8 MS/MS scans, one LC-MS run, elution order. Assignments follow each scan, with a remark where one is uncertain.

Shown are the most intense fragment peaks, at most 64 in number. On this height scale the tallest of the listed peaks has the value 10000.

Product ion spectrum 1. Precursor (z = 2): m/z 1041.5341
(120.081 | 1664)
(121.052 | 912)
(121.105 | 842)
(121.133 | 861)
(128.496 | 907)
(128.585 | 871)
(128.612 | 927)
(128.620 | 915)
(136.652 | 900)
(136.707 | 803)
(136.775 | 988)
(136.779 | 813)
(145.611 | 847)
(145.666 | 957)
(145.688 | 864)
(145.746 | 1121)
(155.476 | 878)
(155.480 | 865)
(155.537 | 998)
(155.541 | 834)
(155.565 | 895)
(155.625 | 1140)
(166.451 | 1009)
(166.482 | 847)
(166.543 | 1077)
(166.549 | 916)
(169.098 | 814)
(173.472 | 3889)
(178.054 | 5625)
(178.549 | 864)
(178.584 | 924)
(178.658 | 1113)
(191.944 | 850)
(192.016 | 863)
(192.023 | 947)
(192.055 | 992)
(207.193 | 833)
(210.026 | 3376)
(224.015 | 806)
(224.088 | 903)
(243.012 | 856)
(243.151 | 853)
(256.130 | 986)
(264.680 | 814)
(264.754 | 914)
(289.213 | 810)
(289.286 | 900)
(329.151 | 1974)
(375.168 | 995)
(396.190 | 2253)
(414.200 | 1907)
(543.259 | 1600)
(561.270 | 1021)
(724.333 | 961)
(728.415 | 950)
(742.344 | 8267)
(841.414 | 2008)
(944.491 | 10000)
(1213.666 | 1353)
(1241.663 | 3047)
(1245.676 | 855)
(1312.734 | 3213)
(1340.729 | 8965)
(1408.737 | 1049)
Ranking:
#1 IRDIMVTDPTVVPASGTFY	0.90
Modifications: none
What each peak is: 120.081 -> Imm-F | 256.130 -> int PAS | 329.151 -> y2 | 414.200 -> int PASGT | 561.270 -> int PASGTF | 724.333 -> y7-H2O | 728.415 -> b6 | 742.344 -> y7 | 841.414 -> y8 | 944.491 -> b8 | 1213.666 -> a11 | 1241.663 -> b11 | 1312.734 -> a12 | 1340.729 -> b12

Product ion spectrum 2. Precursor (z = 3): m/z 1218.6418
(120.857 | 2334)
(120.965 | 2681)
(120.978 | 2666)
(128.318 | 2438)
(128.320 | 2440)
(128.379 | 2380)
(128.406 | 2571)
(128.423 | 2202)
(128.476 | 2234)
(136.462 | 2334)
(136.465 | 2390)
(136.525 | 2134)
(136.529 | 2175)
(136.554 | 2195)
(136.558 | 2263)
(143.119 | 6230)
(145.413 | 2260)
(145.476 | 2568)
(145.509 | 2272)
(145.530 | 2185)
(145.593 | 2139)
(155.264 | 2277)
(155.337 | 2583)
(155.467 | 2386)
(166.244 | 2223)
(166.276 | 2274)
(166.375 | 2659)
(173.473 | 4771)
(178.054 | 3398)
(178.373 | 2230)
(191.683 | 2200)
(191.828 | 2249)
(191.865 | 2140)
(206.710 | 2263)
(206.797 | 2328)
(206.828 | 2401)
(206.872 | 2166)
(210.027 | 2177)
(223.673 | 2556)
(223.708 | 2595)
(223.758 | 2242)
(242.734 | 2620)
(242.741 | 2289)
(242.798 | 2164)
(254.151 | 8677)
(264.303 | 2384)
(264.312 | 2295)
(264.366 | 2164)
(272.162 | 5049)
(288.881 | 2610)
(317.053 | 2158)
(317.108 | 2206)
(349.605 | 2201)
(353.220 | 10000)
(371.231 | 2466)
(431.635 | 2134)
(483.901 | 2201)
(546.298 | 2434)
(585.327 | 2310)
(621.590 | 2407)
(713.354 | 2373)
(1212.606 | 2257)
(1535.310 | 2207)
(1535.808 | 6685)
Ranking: no confident match

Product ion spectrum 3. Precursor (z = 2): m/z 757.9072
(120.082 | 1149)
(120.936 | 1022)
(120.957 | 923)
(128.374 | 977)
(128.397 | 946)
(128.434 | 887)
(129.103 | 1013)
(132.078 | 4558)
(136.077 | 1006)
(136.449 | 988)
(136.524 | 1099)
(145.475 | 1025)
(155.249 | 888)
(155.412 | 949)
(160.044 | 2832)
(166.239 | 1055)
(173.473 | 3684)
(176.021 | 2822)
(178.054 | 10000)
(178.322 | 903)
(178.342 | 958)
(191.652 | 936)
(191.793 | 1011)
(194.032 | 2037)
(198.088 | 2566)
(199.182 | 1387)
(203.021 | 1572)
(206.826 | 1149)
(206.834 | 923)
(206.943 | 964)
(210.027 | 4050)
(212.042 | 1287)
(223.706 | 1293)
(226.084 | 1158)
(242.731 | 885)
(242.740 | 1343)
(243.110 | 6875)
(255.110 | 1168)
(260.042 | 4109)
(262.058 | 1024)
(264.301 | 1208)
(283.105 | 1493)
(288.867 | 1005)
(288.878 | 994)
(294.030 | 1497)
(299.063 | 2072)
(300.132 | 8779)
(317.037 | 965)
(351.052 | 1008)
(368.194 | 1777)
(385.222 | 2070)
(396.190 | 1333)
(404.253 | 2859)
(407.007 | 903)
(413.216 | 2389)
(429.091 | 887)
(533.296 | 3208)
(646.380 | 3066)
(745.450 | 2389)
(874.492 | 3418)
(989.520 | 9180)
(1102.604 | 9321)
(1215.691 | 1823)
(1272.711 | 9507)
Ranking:
#1 [Carbamidomethyl]-GQGLLDEVIESAVK	0.45
What each peak is: 129.103 -> y1-H2O | 226.084 -> b2-NH3 | 243.110 -> b2 | 283.105 -> b3-NH3 | 300.132 -> b3 | 385.222 -> a4 | 396.190 -> b4-NH3 | 404.253 -> y4 | 413.216 -> b4 | 533.296 -> y5 | 646.380 -> y6 | 745.450 -> y7 | 874.492 -> y8 | 989.520 -> y9 | 1102.604 -> y10 | 1215.691 -> y11 | 1272.711 -> y12

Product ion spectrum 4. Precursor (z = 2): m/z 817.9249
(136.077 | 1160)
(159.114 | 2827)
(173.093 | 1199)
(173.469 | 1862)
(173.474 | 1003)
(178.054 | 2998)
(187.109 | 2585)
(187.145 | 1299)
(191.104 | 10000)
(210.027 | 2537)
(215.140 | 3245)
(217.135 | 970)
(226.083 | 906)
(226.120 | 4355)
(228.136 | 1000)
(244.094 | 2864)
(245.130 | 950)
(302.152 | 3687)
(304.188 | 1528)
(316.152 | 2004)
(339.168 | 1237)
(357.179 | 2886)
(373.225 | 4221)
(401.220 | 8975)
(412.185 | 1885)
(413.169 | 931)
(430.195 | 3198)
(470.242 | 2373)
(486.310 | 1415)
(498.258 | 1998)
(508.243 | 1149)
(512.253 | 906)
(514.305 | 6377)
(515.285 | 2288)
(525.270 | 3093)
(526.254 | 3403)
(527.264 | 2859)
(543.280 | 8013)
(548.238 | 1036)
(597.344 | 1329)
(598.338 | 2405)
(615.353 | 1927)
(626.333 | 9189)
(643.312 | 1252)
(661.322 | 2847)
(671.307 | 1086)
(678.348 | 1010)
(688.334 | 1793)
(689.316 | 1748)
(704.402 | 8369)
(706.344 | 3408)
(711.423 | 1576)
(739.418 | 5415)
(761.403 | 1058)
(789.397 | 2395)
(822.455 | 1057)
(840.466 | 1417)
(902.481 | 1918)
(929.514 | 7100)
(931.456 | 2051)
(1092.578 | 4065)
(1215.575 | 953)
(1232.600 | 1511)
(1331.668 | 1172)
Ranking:
#1 SVENLYPQPFGVITA	0.99
Modifications: none
What each peak is: 136.077 -> Imm-Y | 159.114 -> a2 | 173.093 -> y2-H2O | 187.109 -> b2 | 187.145 -> int IT-CO | 191.104 -> y2 | 215.140 -> int IT | 217.135 -> int PF-CO | 226.083 -> int EN-H2O | 226.120 -> int PQ | 228.136 -> int NL | 244.094 -> int EN | 245.130 -> int PF | 302.152 -> int PFG | 304.188 -> y3 | 316.152 -> b3 | 339.168 -> int ENL-H2O | 357.179 -> int ENL | 401.220 -> int PFGV | 412.185 -> b4-H2O | 413.169 -> b4-NH3 | 430.195 -> b4 | 470.242 -> int PQPF | 514.305 -> int PFGVI | 515.285 -> a5 | 525.270 -> b5-H2O | 526.254 -> b5-NH3 | 527.264 -> int PQPFG | 543.280 -> b5 | 615.353 -> int PFGVIT | 626.333 -> int PQPFGV | 678.348 -> a6 | 688.334 -> b6-H2O | 689.316 -> b6-NH3 | 704.402 -> y7 | 706.344 -> b6 | 929.514 -> y9 | 931.456 -> b8 | 1092.578 -> y10 | 1215.575 -> b11-NH3 | 1232.600 -> b11 | 1331.668 -> b12

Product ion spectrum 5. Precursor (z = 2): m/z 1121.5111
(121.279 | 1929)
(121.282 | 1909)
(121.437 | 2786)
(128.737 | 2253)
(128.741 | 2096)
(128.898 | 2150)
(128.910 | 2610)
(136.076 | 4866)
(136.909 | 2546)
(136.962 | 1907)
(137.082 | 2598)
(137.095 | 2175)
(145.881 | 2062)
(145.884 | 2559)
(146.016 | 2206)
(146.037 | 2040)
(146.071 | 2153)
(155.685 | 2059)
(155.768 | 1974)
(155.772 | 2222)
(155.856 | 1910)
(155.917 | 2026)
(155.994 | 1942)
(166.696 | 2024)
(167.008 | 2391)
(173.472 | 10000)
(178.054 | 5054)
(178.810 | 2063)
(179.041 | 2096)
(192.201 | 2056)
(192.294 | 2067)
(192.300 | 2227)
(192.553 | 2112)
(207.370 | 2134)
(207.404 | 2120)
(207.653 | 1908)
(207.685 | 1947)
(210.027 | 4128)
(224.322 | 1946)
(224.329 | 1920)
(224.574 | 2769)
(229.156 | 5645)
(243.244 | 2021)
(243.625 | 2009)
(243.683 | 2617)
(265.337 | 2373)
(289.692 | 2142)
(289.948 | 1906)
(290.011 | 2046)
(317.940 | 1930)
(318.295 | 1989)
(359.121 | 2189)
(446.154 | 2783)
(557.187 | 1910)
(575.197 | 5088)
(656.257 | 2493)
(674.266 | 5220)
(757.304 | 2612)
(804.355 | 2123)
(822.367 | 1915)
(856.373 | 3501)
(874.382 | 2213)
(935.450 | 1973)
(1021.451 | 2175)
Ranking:
#1 DTNDEVSLFGNPTSNTSAYLP	0.90
Modifications: none
What each peak is: 136.076 -> Imm-Y | 229.156 -> y2 | 359.121 -> int NDE | 446.154 -> b4 | 557.187 -> b5-H2O | 575.197 -> b5 | 656.257 -> b6-H2O | 674.266 -> b6 | 856.373 -> b8-H2O | 874.382 -> b8 | 935.450 -> y9-H2O | 1021.451 -> b9

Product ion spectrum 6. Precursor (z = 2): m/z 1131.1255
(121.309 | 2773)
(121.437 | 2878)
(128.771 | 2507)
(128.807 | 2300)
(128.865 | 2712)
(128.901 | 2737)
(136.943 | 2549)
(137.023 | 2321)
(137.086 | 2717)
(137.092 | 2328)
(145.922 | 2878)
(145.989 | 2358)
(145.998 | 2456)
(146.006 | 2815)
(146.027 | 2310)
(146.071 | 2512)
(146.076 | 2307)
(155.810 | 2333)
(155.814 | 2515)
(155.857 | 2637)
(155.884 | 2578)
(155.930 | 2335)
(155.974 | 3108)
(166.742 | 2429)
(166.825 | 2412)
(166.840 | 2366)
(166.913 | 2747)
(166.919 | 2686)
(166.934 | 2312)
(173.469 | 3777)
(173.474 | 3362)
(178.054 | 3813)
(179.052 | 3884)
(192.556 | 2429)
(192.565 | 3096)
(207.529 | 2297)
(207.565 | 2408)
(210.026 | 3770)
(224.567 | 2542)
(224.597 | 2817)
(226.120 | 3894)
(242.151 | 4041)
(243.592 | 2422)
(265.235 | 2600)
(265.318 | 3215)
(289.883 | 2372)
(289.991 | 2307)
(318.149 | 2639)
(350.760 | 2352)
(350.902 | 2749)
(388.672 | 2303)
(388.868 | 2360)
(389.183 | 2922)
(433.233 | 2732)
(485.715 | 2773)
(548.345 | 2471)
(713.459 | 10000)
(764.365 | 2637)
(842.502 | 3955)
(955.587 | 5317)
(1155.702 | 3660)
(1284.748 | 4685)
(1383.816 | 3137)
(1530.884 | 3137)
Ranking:
#1 IQTPQYFVESILEPSAVIVK	0.90
Modifications: none
What each peak is: 242.151 -> b2 | 389.183 -> int PQY | 713.459 -> y7 | 764.365 -> int PQYFVE | 842.502 -> y8 | 955.587 -> y9 | 1155.702 -> y11 | 1284.748 -> y12 | 1383.816 -> y13 | 1530.884 -> y14

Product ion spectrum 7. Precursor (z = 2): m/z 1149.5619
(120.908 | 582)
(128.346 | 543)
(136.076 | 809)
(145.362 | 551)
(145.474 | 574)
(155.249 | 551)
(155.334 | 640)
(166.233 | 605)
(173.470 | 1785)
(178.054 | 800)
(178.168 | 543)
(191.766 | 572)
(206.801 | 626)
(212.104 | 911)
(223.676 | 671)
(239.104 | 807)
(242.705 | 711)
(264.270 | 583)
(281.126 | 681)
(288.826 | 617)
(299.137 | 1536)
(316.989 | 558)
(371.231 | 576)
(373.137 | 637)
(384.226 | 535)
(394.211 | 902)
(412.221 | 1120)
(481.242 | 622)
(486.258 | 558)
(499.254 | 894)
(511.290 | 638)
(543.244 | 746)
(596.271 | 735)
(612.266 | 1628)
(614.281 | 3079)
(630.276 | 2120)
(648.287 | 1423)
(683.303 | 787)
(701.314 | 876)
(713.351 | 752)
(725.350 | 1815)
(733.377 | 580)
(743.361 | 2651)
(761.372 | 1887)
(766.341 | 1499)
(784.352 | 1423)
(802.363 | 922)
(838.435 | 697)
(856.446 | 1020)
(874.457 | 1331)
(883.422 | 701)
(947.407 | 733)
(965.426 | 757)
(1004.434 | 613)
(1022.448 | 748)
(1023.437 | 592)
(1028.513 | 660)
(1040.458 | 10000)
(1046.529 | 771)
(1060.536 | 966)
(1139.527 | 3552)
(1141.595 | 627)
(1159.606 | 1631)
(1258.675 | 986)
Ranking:
#1 ISSTDGSLIWVVPNSLSDSTYG	0.90
Modifications: none
What each peak is: 136.076 -> Imm-Y | 212.104 -> int PN | 239.104 -> y2 | 281.126 -> int PNS-H2O | 299.137 -> int PNS | 371.231 -> int GSLI | 412.221 -> int PNSL | 499.254 -> int PNSLS | 543.244 -> b6-H2O | 614.281 -> int PNSLSD | 630.276 -> b7-H2O | 648.287 -> b7 | 733.377 -> a8 | 743.361 -> b8-H2O | 761.372 -> b8 | 856.446 -> b9-H2O | 874.457 -> b9 | 1022.448 -> y10-H2O | 1023.437 -> y10-NH3 | 1040.458 -> y10 | 1060.536 -> b10 | 1139.527 -> y11 | 1141.595 -> b11-H2O | 1159.606 -> b11 | 1258.675 -> b12

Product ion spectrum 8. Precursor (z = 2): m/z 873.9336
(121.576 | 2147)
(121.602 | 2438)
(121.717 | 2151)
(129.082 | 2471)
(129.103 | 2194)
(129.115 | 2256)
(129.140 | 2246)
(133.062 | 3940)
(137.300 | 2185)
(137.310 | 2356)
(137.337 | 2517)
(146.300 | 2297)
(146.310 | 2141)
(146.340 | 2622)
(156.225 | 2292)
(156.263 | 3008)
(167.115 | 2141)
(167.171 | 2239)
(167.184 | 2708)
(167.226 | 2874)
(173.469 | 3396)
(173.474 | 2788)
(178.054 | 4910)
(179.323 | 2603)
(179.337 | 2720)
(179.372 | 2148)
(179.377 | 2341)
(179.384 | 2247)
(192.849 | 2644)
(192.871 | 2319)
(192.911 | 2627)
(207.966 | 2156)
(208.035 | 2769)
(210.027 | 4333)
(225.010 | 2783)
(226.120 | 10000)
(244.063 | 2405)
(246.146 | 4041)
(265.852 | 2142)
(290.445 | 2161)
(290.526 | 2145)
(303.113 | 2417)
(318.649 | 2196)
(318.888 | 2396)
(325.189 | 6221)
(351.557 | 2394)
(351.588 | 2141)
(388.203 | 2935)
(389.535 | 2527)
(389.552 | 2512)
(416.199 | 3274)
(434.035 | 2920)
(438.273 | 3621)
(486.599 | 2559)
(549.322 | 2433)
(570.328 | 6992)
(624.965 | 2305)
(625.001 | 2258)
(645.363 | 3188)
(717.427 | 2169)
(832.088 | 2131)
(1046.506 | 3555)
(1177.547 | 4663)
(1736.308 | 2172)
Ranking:
#1 GGMGIITGMDIMPQVLN	0.90
Modifications: none
What each peak is: 133.062 -> y1 | 246.146 -> y2 | 303.113 -> b4 | 388.203 -> a5 | 416.199 -> b5 | 570.328 -> y5 | 1046.506 -> b11 | 1177.547 -> b12

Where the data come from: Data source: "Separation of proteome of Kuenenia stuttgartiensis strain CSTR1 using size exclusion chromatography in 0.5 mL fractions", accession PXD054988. The sample was obtained from Candidatus Kuenenia stuttgartensis. Cell extract of the anammox bacterium Kuenenia stuttgartiensis strain CSTR1 was separated by size exclusion chromatography into 0.5 mL fractions. Each fraction and the crude extract were analysed by shotgun proteomics to map protein elution profiles. Proteins were digested with trypsin. Fragmentation was carried out by HCD, with Orbitrap Fusion as the instrument.